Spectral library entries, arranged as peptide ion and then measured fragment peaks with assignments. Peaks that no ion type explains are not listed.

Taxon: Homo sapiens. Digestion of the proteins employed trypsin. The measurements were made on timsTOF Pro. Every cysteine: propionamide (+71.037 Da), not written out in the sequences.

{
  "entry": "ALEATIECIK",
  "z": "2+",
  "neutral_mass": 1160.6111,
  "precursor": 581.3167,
  "mz": [286.178, 314.174, 417.179, 434.245, 468.247, 545.275, 563.286, 658.359, 676.371, 759.413, 777.418, 830.446, 848.456, 959.489, 977.496],
  "relInt": [5, 10, 5, 37, 6, 16, 81, 5, 62, 10, 53, 9, 100, 23, 79],
  "label": ["a3", "b3", "IEC internal", "y3", "b5-H2O", "y4-H2O", "y4", "y5-H2O", "y5", "y6-H2O", "y6", "y7-H2O", "y7", "y8-H2O", "y8"]
}
Est. probability: 0.99